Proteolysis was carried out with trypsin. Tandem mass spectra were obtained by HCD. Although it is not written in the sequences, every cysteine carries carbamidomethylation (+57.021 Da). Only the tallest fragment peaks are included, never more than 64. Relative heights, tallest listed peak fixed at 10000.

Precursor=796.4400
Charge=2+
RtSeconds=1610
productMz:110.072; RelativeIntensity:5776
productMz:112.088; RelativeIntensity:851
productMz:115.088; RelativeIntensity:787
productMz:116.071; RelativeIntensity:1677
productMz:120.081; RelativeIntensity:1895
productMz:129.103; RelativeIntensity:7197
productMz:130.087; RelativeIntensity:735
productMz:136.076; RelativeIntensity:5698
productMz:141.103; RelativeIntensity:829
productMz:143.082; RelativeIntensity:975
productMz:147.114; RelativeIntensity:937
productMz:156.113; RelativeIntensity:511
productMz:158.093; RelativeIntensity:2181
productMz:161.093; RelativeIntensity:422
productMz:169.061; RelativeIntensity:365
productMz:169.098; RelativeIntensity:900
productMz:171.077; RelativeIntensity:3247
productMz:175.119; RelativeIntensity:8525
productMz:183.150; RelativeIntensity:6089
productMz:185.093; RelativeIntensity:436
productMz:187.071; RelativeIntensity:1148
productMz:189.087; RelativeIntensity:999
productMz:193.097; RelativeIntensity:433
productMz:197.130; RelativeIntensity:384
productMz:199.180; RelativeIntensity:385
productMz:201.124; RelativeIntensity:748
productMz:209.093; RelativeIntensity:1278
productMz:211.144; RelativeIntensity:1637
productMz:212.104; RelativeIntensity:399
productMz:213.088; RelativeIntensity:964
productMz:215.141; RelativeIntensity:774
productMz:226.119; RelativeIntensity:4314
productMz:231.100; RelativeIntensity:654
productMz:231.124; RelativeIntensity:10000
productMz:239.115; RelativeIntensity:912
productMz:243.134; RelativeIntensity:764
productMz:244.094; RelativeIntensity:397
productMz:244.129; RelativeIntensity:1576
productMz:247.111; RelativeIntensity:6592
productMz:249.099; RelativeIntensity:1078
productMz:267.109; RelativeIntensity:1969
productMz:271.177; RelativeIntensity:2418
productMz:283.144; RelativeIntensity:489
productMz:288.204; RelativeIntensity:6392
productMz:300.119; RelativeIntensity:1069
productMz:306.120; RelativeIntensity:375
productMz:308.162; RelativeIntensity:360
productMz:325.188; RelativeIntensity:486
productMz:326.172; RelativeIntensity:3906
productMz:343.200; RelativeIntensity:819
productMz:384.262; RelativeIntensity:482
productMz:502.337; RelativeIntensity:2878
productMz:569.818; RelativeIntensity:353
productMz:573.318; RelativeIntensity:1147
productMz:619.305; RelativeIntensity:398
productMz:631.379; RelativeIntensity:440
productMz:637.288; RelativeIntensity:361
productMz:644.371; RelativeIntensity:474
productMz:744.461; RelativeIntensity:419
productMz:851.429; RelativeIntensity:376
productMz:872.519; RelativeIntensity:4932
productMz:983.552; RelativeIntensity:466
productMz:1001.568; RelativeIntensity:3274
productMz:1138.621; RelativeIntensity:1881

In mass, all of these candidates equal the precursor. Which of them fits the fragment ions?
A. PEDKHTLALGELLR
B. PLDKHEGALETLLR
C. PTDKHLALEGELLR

Option B: PLDKHEGALETLLR. Totals of matched b and y ions: 2 for A, 11 for B and 2 for C.

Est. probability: 90%
Assigned peaks: 110.072 imm(H); 112.088 imm(R-NH3); 158.093 y1-NH3; 169.061 internal EG-H2O; 175.119 y1; 183.150 a2; 187.071 internal EG; 197.130 internal TL-H2O; 211.144 b2; 213.088 internal ET-H2O; 215.141 internal TL; 231.100 internal ET; 239.115 internal HE-CO; 243.134 internal LE; 244.129 internal DK; 249.099 internal HE-H2O; 267.109 internal HE; 271.177 y2-NH3; 288.204 y2; 308.162 b3-H2O; 326.172 b3; 384.262 y3-NH3; 502.337 y4; 569.818 y10^2; 573.318 b5-H2O; 631.379 y5; 744.461 y6; 872.519 y8; 983.552 y9-H2O; 1001.568 y9; 1138.621 y10